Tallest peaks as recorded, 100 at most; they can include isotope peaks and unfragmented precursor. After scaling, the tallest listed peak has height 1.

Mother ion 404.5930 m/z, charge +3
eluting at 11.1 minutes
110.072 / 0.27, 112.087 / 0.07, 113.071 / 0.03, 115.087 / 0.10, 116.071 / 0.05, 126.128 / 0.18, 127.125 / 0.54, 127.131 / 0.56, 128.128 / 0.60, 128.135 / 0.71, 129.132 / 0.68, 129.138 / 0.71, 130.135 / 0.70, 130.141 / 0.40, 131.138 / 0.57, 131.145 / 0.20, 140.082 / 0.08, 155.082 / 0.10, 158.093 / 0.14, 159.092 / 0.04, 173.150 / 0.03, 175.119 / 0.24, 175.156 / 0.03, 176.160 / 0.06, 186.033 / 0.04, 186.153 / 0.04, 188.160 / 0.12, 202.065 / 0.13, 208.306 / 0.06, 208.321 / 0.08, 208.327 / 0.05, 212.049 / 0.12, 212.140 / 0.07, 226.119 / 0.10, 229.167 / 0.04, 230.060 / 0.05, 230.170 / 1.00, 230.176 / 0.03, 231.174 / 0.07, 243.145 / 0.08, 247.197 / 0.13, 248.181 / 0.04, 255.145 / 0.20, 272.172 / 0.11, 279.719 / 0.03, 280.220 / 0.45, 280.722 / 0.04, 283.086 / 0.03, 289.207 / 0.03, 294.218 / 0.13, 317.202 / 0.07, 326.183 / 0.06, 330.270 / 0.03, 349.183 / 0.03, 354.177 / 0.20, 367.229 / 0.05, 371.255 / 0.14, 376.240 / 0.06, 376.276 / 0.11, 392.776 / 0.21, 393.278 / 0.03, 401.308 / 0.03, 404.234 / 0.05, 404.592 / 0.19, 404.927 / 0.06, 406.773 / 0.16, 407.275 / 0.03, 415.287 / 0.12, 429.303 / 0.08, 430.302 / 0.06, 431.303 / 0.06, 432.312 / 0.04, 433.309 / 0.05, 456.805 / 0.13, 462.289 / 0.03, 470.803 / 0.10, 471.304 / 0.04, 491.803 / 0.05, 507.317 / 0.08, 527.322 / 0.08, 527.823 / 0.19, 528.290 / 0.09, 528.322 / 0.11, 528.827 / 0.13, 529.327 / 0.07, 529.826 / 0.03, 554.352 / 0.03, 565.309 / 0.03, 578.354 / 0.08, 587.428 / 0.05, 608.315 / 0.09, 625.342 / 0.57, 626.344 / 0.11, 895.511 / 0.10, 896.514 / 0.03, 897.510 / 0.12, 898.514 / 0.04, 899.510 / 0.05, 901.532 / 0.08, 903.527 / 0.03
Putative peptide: (tmt)-K(tmt)PGAQPR
Reliability: near certain
Lower-ranked matches: none close
Chemical formula: C48[13C]8H96N14[15N]2O13; Theoretical neutral mass: 1210.7552 Da; Bond coverage: 6 of 6; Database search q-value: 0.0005; Source protein: Transcription factor 20 (TCF20, Q9UGU0); Residues: 1588-1594; Species: Homo sapiens; Measured neutral mass: 1210.757 Da; Residues whose order the peaks leave open: none
Fragment matches: immonium R-NH3 (112.087) | tag reporter (126.128) | tag reporter (127.125) | tag reporter (127.131) | tag reporter (128.128) | tag reporter (128.135) | tag reporter (129.132) | tag reporter (129.138) | tag reporter (130.135) | tag reporter (130.141) | tag reporter (131.138) | tag reporter (131.145) | y1-NH3+ (158.093) | y1+ (175.119) | internal PGA (226.119) | whole tag (230.170) | whole tag M+1 (231.174) | y2-NH3+ (255.145) | y2+ (272.172) | b1++ (294.218) | internal PGAQ (354.177) | b3++ (371.255) | p+++ (404.592) | p+++ M+1 (404.927) | b4++ (406.773) | b4++ M+1 (407.275) | b5-NH3++ (462.289) | b5++ (470.803) | b5++ M+1 (471.304) | y5+ (528.290) | b1+ (587.428) | y6-NH3+ (608.315) | y6+ (625.342) | y6+ M+1 (626.344)

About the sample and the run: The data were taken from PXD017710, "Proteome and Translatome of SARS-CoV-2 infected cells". The sample is from Homo sapiens. Human cells were infected with SARS-CoV-2 and their proteome and translatome were profiled at 2, 6, 10 and 24 hours after infection. Samples were multiplexed with TMT labelling, with a bridge channel of control sample, and the pooled multiplex was fractionated by high-pH reversed-phase chromatography. Experimental condition: run type: fraction series; material: cells; fraction: 7. Proteins were cut into peptides with trypsin. Spectra were acquired by HCD fragmentation; the instrument was Q Exactive HF.